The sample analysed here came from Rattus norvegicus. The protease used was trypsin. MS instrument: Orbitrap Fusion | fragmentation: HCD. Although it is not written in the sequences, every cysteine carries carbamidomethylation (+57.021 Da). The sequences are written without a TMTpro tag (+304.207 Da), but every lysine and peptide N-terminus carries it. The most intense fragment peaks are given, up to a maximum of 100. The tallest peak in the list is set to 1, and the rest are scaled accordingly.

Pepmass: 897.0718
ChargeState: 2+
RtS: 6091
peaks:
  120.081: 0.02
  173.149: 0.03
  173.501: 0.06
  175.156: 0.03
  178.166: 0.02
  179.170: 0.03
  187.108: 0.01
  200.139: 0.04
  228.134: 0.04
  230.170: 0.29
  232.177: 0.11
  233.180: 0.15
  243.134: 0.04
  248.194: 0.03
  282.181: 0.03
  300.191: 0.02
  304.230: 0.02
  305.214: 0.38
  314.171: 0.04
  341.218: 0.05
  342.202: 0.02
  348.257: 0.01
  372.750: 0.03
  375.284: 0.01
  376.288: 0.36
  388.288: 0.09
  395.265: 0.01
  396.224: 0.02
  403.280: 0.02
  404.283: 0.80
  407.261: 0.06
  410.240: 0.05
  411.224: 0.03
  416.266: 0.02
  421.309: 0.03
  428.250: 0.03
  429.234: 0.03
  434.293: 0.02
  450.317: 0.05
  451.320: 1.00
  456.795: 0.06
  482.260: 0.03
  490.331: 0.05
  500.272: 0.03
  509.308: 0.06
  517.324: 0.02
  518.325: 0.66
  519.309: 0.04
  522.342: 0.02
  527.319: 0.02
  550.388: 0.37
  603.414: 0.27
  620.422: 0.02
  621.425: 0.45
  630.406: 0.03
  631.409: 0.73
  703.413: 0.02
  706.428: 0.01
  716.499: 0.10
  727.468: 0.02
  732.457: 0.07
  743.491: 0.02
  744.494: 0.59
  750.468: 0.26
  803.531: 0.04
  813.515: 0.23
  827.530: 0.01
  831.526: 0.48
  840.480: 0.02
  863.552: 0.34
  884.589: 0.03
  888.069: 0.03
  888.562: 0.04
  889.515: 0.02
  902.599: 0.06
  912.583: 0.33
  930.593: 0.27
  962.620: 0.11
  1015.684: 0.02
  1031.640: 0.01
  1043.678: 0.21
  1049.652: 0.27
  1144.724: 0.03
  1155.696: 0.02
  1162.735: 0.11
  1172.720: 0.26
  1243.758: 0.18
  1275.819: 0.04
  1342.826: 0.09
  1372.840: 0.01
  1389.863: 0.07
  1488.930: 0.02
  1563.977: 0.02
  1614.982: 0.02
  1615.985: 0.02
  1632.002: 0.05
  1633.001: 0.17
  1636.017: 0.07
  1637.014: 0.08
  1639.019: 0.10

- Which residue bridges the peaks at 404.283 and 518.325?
  The interval measures 114.042 and matches asparagine (N), residue mass 114.043.

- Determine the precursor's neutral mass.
  The neutral mass is 1792.129 Da, from (m/z − 1.00728) × 2.

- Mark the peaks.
  y1 (451.320) | y2 (550.388) | y3 (621.425) | y4 (750.468) | y5 (863.552) | y6 (962.620) | y7 (1049.652) | y8 (1162.735) | y9 (1275.819) | y10 (1389.863) | b1 (404.283) | b2 (518.325) | b3 (631.409) | b4 (744.494) | b5 (831.526) | b6 (930.593) | b7 (1043.678) | b8 (1172.720) | b9 (1243.758) | b10 (1342.826) | y1-NH3 (434.293) | y4-H2O (732.457) | y7-H2O (1031.640) | y8-H2O (1144.724) | y10-NH3 (1372.840) | b4-NH3 (727.468) | b5-H2O (813.515) | b6-H2O (912.583) | b8-NH3 (1155.696) | a1 (376.288) | a2 (490.331) | a3 (603.414) | a4 (716.499) | a5 (803.531) | a6 (902.599) | a7 (1015.684) | parent-H2O 2+ (888.069) | parent-NH3 2+ (888.562) | internal SV (187.108) | internal NL-CO (200.139) | internal NL (228.134) | internal LE (243.134) | internal LSV-H2O (282.181) | internal LSV (300.191) | internal LEA (314.171) | internal NLL (341.218) | internal VLE (342.202) | internal NLLS (428.250) | internal SVLE (429.234) | whole tag (305.214)

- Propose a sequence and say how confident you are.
  VNLLSVLEAVK
Estimated confidence: 0.99

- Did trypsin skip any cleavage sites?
  It has none.

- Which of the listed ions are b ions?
  b1, b2, b3, b4, b5, b6, b7, b8, b9 and b10.